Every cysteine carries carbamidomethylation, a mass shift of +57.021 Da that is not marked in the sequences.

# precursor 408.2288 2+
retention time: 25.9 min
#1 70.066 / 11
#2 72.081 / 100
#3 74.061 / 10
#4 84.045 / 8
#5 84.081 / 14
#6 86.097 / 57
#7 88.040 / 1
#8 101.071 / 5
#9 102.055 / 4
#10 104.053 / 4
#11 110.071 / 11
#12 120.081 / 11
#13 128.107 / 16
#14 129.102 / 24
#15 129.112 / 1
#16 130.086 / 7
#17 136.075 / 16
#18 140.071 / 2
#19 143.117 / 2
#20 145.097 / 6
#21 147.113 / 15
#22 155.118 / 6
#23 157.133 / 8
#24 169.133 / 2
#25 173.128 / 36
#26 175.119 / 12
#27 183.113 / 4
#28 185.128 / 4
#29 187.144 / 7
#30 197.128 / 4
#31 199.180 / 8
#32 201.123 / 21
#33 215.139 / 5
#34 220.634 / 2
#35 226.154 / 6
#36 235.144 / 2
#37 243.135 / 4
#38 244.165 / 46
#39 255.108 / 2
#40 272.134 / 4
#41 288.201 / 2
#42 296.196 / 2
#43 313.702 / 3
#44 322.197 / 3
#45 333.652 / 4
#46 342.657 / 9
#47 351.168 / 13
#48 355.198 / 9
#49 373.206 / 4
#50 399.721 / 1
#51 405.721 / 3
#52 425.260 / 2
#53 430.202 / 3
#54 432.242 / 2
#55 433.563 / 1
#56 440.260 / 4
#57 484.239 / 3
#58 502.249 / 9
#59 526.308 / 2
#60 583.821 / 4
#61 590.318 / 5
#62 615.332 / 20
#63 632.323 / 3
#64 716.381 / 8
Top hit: VTLEEPK (almost certain)
Modifications: none
Chemical formula: C36H62N8O13
Precursor mass error: -0.7 ppm
Intensity explained: 70%
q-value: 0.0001
Protein: PPM-type phosphatase domain-containing protein (A0A7M7G8C3)
Protein's organism: Nasonia vitripennis
Neutral mass: 814.443 Da
Peak labels: imm(V) at 72.081, imm(L/I) at 86.097, y2 at 244.165, a2 at 173.128, y1-18 at 129.102, b2 at 201.123, y5 at 615.332, y1 at 147.113, imm(K-17) at 84.081, imm(P) at 70.066, imm(T) at 74.061, y4 at 502.249, y3-18 at 355.198, imm(E-18) at 84.045, y6 at 716.381, y1-17 at 130.086, internal-TL-28 at 187.144, y2-18 at 226.154, internal-TL at 215.139, b2-18 at 183.113, internal-LE at 243.135, imm(E) at 102.055, y3 at 373.206, internal-TL-18 at 197.128, y4-18 at 484.239, b3-18 at 296.196

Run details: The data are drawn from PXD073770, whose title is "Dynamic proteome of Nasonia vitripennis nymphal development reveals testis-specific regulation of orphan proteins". Sampled organism(s): Nasonia vitripennis. Proteolytic enzyme: trypsin. Measured on Q Exactive HF.